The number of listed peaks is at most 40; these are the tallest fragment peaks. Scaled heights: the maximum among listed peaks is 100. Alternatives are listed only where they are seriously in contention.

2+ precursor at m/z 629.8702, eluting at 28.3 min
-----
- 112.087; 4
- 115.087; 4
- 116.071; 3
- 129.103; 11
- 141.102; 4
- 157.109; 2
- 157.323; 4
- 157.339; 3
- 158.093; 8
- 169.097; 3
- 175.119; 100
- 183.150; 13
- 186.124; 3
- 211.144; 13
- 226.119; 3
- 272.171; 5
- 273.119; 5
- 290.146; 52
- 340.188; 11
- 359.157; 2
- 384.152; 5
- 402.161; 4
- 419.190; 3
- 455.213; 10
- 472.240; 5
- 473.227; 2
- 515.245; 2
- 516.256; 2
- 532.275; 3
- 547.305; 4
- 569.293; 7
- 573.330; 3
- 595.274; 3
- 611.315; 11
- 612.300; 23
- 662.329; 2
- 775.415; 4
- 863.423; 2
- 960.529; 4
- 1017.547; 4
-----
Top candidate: LKGK[Carbamidomethyl]LDGIAMR
Confidence: moderate
Precursor neutral mass: 1257.726 Da
Peak labels:
- immonium R-NH3, 112.087
- y1-H2O, 157.109
- y1-NH3, 158.093
- y1, 175.119
- y5, 547.305
- y10 2+, 573.330
- y6, 662.329
- y7, 775.415
- y8, 960.529
- y9, 1017.547

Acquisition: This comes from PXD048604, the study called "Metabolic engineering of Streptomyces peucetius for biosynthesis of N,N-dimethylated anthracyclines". In terms of species, the sample is from Streptomyces peucetius subsp. caesius. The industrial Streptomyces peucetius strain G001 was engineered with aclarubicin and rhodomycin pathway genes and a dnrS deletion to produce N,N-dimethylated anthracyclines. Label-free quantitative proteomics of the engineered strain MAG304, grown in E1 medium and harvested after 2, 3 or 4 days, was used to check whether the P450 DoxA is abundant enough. Protein digestion was performed with trypsin. The measurements used Q Exactive HF as the mass spectrometer and HCD for fragmentation.